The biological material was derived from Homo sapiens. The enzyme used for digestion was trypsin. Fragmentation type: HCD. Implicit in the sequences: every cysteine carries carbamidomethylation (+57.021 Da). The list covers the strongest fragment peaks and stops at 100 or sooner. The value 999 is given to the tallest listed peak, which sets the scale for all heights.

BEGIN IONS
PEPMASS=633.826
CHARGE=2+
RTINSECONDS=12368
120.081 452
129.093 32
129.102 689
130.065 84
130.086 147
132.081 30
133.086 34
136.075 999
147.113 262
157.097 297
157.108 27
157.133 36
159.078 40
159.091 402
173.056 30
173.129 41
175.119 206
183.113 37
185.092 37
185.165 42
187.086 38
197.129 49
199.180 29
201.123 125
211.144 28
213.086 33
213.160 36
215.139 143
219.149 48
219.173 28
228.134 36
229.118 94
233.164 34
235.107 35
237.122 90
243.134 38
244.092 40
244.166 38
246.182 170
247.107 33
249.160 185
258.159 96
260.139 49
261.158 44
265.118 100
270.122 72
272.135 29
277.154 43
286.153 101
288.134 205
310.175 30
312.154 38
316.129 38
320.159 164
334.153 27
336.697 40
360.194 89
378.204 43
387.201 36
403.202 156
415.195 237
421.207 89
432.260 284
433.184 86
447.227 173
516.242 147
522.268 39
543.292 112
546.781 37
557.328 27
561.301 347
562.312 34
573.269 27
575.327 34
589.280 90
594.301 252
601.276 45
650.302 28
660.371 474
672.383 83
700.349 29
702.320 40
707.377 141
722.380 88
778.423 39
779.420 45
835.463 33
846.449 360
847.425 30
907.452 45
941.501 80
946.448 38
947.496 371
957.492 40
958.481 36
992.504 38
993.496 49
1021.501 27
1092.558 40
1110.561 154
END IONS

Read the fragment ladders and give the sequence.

A neutral mass of 1265.637 Da follows from the precursor at m/z 633.826 with charge 2+.

y-ion series, C-terminus onward, starting at 19.018 (water plus a proton):
y1 147.113: +128.095 = K
y2 246.182: +99.069 = V
y3 432.260: +186.078 = W
y4 561.301: +129.041 = E
y5 660.371: +99.070 = V
y6 846.449: +186.078 = W
y7 947.496: +101.047 = T
y8 1110.561: +163.065 = Y
The gap from the last y ion to the whole peptide (MH+) is 156.08, which corresponds to a gap that could be R, or G + V

From a start of one proton (1.007), the b ions read from the N-terminal end:
b(n) 157.097: +156.090 = a gap that could be R, or G + V
b(n) 320.159: +163.062 = Y
b(n) 421.207: +101.048 = T

Result: (156.090 Da)YTWVEWVK, incomplete where a mass is shown.

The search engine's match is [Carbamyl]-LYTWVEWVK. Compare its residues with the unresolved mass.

The gap of 156.090 is [Carbamyl]-L, calculated 156.090.
The peptide's calculated mass is 1265.644 Da.

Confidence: 0.99
Annotated peaks:
136.075 immonium Y
129.102 a1
660.371 y5
159.091 immonium W
947.496 y7
846.449 y6
561.301 y4
157.097 b1
432.260 y3
147.113 y1
415.195 int(WVE)
288.134 int(TW)
246.182 y2
320.159 b2
1110.561 y8
130.086 y1-NH3
516.242 int(TWVE)
201.123 int(VE-CO)
543.292 y4-H2O
286.153 int(WV)
265.118 int(YT)
258.159 int(WV-CO)
229.118 int(VE)
589.280 b4-H2O
237.122 int(YT-CO)
421.207 b3
270.122 int(TW-H2O)
260.139 int(TW-CO)
601.276 int(WVEW)
1092.558 y8-H2O
316.129 int(EW)
546.781 y8-H2O(2+)
387.201 int(TWV)
247.107 int(YT-H2O)